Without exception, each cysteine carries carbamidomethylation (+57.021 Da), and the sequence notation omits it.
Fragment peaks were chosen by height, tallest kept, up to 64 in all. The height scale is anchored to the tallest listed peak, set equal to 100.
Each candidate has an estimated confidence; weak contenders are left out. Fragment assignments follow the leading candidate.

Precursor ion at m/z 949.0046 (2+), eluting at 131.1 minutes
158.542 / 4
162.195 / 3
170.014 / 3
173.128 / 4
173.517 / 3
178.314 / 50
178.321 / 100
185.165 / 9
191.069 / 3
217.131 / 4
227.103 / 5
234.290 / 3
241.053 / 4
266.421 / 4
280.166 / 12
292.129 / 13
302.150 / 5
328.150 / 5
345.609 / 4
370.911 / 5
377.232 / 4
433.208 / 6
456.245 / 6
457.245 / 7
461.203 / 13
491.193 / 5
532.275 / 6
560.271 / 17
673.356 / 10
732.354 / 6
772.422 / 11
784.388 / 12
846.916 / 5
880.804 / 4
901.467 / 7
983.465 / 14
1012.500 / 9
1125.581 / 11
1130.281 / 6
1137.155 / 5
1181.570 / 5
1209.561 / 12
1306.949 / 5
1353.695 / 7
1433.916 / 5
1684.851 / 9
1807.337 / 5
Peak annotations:
- 457.245: y3
- 784.388: y6
- 1012.500: y8
- 1125.581: y9
- 1353.695: y11
- 1684.851: y14
- 673.356: b6
- 772.422: b7
- 185.165: a2
Peptide matches:
1) VLPSFEVIVEPTEKFY	90%
Modifications: none
Formula: C92H137N17O26
Calculated mass: 1895.9921 Da
Matched intensity: 19%
Cleavages seen: 7 of 15
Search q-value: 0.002
Protein: Complement C3 (C3, P01024)
Protein positions: 228-243
Stretches of unproven order: V1-L2, P3-F5, V9-E10, P11-E13, K14-Y16

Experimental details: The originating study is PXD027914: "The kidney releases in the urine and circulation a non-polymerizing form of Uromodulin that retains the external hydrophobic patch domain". The sample comes from Homo sapiens. Immunoprecipitation with anti-THP+EHP antibody; urea denaturation, TCEP reduction, chloroacetamide alkylation, PNGase F deglycosylation, trypsin/LysC or chymotrypsin digestion, C18 cleanup; Orbitrap Fusion Lumos (CID or EThcD) or Exploris 480 with FAIMS. Conditions of this sample: method: Orbitrap Fusion Lumos, chymotrypsin digest, EThcD. Proteins were subjected to digestion with chymotrypsin. The fragments were produced by HCD.